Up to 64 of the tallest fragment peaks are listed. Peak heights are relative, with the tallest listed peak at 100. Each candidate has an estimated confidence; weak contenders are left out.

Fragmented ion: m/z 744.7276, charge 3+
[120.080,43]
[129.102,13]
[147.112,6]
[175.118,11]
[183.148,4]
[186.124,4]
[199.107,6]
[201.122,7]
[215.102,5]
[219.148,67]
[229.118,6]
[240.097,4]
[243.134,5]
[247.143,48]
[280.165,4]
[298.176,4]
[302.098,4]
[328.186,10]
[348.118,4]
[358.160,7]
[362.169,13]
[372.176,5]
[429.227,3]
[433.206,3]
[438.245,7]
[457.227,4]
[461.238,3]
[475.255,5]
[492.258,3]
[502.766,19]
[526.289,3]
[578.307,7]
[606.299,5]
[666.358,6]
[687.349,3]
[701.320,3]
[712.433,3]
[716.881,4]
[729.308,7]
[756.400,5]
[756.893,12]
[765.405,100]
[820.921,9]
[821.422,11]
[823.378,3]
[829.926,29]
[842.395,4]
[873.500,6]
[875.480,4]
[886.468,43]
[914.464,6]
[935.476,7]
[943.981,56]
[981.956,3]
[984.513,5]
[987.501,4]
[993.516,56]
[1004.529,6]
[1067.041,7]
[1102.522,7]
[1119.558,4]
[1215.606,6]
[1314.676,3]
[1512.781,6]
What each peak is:
175.118 y1 +R
492.258 y4 +GPY
606.299 y5 +N
875.480 y7 +IR
438.245 y7(2+)
1004.529 y8 +E
502.766 y8(2+)
1119.558 y9 +D
666.358 y11(2+) +VI
716.881 y12(2+) +T
765.405 y13(2+) +P
829.926 y14(2+) +E
886.468 y15(2+) +L
943.981 y16(2+) +D
993.516 y17(2+) +V
1067.041 y18(2+) +F
247.143 b2 +VF
461.238 b4 +VD
987.501 y8-17
1102.522 y9-17
1215.606 y10-17
1314.676 y11-17
1512.781 y13-17
756.400 y13-18(2+)
756.893 y13-17(2+)
820.921 y14-18(2+)
935.476 y16-17(2+)
984.513 y17-18(2+)
219.148 a2
199.107 int(PT)
201.122 int(TV)
215.102 int(VD)
229.118 int(DL)
243.134 int(LE)
280.165 int(PTV-18)
298.176 int(PTV)
328.186 int(VDL)
358.160 int(DLE)
362.169 int(FVD)
457.227 int(VDLE)
475.255 int(FVDL)
526.289 int(PTVID)
120.080 Imm-F
821.422 y14-18(2+) M+1
Likeliest peptide: VFVDLEPTVIDEIRNGPYR
Chance of being right: 99%
Also possible: -
PTMs: none
Molecular formula: C101H158N26O31
Share of listed intensity explained: 88%
Backbone bonds with an ion: 14 of 18
Protein match: Tubulin alpha-4A chain (TUBA4A, P68366)
Precursor neutral mass: 2231.161 Da
Residues whose order the peaks leave open: V9-I10, I13-R14, G16-Y18

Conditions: Sample origin: Homo sapiens. Conditions of this sample: clinical group: histologically normal; time: adult; material: frontal cortex; extract: basic reversed-phase peptide fractionation; method: basic reversed-phase fractionation, LTQ Orbitrap Elite; fraction: 02. Fragmentation | HCD.